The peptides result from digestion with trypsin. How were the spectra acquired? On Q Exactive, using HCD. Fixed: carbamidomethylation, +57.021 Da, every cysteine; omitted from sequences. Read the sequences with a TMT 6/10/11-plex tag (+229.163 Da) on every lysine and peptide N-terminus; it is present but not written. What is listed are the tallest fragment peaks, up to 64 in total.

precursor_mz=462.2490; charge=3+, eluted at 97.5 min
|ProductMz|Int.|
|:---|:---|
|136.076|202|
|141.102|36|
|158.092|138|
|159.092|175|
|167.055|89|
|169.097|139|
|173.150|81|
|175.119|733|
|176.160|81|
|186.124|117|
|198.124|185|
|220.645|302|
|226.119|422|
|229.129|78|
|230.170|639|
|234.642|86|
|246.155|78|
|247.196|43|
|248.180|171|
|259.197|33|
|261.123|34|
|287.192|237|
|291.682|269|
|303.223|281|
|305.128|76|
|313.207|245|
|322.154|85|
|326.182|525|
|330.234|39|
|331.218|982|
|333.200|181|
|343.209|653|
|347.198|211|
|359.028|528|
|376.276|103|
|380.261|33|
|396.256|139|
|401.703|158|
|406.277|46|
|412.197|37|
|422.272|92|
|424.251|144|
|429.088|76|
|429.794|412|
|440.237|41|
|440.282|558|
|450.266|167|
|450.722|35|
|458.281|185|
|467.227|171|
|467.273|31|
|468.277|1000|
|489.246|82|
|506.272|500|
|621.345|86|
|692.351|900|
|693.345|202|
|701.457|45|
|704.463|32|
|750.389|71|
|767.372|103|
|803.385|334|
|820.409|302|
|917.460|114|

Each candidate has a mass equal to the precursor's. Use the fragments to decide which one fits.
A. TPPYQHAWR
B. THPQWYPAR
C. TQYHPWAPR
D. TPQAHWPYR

Candidate B. Matches among the b and y ions: 2 for A, 12 for B, 3 for C and 2 for D.

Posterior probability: 99%
Matched peaks:
ion	m/z
b2	468.277
b1	331.218
y5	692.351
y1	175.119
y3	343.209
tag ion	230.170
a2	440.282
y3-NH3	326.182
y4	506.272
int. PQ	226.119
y6-NH3	803.385
y6	820.409
a1	303.223
b4++	347.198
immonium Y	136.076
int. PQ-CO	198.124
immonium W	159.092
b2-H2O	450.266
int. PA	169.097
y1-NH3	158.092
y7	917.460
b2++	234.642
y4-NH3	489.246
y2	246.155
y2-NH3	229.129
b5++	440.237
int. PQW	412.197
int. PA-CO	141.102
y7-NH3++	450.722
int. YP	261.123